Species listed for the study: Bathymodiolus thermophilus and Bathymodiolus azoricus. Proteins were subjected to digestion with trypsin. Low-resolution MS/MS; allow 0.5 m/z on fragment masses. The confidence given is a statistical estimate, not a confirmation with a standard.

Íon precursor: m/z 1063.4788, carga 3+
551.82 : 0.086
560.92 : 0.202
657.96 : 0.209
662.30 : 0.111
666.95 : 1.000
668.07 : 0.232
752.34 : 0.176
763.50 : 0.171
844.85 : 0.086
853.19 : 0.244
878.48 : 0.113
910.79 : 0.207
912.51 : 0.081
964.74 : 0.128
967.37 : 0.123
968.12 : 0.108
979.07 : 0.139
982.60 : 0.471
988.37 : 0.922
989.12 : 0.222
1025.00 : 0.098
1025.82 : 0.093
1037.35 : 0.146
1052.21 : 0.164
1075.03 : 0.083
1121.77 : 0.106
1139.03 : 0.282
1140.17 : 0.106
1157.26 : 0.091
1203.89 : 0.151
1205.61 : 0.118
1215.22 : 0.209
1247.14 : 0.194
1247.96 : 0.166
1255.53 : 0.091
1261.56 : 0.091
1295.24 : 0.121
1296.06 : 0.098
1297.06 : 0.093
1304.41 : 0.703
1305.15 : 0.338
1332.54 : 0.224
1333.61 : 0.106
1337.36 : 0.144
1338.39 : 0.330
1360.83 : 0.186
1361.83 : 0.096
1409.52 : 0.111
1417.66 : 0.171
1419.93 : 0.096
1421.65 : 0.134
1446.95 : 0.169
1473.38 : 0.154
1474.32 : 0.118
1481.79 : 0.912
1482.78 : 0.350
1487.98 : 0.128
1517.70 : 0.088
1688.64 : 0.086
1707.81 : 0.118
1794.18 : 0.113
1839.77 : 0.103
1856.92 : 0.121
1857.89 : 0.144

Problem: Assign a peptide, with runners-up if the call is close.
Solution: LIAGNINSENNDNDSDGIPDNKDTNAESNK
Match confidence: 99%

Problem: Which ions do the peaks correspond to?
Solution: 666.95 y12^2+, 988.37 y28^3+, 1481.79 y28^2+, 1304.41 y24^2+, 1139.03 y21^2+, 853.19 y16^2+, 1332.54 y12, 910.79 y17^2+, 560.92 y10^2+, 1247.14 y23^2+, 1360.83 y25^2+, 763.50 y7, 1417.66 y26^2+, 1203.89 y22^2+, 1857.89 b18 isotope, 964.74 y27^3+, 967.37 y18^2+, 1856.92 b18, 878.48 y8, 662.30 y6, 1333.61 y12 isotope, 1025.00 y19^2+, 1255.53 b12, 912.51 b9